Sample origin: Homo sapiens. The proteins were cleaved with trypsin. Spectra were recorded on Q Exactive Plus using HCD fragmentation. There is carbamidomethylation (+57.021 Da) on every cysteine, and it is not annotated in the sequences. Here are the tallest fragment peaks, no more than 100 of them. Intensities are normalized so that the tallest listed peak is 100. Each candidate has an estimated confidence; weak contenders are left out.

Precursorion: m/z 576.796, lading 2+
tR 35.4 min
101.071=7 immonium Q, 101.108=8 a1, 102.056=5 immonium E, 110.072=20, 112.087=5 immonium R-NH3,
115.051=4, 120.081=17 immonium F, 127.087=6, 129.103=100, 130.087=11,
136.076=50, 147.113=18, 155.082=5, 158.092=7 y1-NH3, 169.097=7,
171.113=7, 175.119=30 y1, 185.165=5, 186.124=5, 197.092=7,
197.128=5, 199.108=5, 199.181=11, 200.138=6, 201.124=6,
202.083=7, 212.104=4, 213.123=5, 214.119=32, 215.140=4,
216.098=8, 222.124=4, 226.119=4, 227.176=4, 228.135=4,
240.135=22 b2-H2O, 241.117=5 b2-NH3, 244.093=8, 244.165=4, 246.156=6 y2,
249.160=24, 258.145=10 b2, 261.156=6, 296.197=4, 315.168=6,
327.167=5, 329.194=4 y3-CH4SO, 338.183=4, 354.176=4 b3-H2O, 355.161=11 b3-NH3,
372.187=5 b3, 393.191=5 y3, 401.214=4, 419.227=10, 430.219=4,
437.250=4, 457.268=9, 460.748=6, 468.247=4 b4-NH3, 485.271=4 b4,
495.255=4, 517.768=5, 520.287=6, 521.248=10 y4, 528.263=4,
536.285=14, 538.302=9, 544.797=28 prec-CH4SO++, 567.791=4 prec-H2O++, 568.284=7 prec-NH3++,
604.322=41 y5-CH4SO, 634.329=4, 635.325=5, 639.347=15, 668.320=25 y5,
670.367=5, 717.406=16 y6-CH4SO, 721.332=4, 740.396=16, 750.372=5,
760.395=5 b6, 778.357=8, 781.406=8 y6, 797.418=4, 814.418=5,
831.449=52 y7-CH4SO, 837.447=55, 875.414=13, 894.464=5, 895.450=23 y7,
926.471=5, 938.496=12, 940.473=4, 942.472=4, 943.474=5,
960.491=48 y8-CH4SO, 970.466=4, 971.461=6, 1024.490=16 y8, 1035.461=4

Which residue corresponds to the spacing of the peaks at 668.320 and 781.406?
Between the peaks lies a gap of 113.086, matching leucine or isoleucine (L/I), for which the residue mass is 113.084.

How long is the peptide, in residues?
9 residues long.

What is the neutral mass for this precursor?
1151.577 Da, found by subtracting 1.00728 from the m/z and multiplying the difference by 2.

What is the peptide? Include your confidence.
- KENIFQM(ox)AR	99%
Likely co-fragmented peptide: VNTPTTTVYR/2 at m/z 576.31, with b2 214.12, b3 315.17, y2 338.18, y3 437.25, y4 538.30, y5 639.35, y6 740.40, y7 837.45, y8 938.50